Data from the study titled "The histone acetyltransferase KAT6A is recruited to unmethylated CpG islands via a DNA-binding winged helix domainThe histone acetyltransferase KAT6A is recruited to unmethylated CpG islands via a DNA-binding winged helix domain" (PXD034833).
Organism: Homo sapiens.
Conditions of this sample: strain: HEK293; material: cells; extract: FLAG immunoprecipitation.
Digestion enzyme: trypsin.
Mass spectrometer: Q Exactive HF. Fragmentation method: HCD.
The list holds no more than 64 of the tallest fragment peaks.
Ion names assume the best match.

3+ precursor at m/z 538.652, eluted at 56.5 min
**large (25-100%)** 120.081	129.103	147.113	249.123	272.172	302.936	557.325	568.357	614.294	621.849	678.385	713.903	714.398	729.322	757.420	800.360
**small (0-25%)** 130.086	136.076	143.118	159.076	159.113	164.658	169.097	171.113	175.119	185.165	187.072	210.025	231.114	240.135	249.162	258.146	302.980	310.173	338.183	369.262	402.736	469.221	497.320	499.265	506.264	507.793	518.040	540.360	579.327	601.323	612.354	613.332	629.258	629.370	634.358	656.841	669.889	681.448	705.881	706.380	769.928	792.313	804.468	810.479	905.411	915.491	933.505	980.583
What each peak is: 129.103: y1-H2O+, 568.357: b5+, 147.113: y1+, 249.162: b4++, 130.086: y1-NH3+, 933.505: y8+, 681.448: b6+, 497.320: b4+, 258.146: y2-H2O+, 804.468: y7+, 810.479: b7+, 634.358: y5+, 506.264: y4+, 980.583: b9+, 369.262: b3+, 540.360: a5+, 402.736: y7++, 915.491: y8-H2O+, 669.889: b12++
Rank 1: RVLQALEGLKMVEK (0.99)
PTMs: none
Explained intensity: 32%
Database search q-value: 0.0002
Protein match: Small ribosomal subunit protein eS19 (RPS19, P39019)
Residues: 102-115
Organism: Homo sapiens
Observed mass: 1612.934 Da
Residues the ladder does not order: R1-L3, G8-L9, M11-V12